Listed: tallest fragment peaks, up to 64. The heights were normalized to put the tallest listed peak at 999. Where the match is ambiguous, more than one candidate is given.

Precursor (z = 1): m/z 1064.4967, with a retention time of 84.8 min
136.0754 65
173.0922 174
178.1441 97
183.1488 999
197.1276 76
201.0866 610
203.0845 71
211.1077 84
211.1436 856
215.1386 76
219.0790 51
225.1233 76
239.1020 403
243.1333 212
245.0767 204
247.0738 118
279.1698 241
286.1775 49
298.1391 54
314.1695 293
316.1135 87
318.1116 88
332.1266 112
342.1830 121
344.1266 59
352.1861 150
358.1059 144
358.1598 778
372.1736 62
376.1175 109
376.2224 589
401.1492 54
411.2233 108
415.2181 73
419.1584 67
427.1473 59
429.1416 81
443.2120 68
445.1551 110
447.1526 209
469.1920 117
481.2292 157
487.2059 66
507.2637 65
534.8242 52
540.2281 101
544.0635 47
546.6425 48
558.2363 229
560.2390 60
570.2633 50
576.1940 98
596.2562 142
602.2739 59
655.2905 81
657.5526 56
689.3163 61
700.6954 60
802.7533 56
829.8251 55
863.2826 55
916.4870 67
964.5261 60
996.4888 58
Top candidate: AEIEDMPLF, 0.99
PTMs: none; Elemental formula: C48H73N9O16S; Monoisotopic mass: 1063.4896 Da; Precursor mass error: -0.2 ppm; Explained intensity: 39%; Backbone bonds with an ion: 6 of 8; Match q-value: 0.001; Source protein: Inactive tyrosine-protein kinase 7 (PTK7, Q13308); Protein positions: 320-328; Neutral mass: 1063.489 Da; Order taken from the database: A1-E2, L8-F9
Interpreted peaks: 173.0922 (a2), 201.0866 (b2), 279.1698 (y2), 286.1775 (a3), 314.1695 (b3), 342.1830 (internal MPL), 344.1266 (internal DMP), 358.1059 (internal EDM-H2O), 358.1598 (internal IED), 372.1736 (internal EIE), 376.1175 (internal EDM), 376.2224 (y3), 415.2181 (a4), 443.2120 (b4), 487.2059 (internal EIED), 507.2637 (y4), 540.2281 (b5-H2O), 558.2363 (b5)

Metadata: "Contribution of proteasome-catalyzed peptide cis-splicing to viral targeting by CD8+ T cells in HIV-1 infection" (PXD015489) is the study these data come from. The sample was obtained from Homo sapiens. Conditions of this sample: strain: C8166; material: T cell line cells; treatment: uninfected; extract: HLA class I-bound peptides (W6/32 immunoprecipitation). Note that the peptides were measured with no protease digestion. Acquired on Orbitrap Fusion Lumos.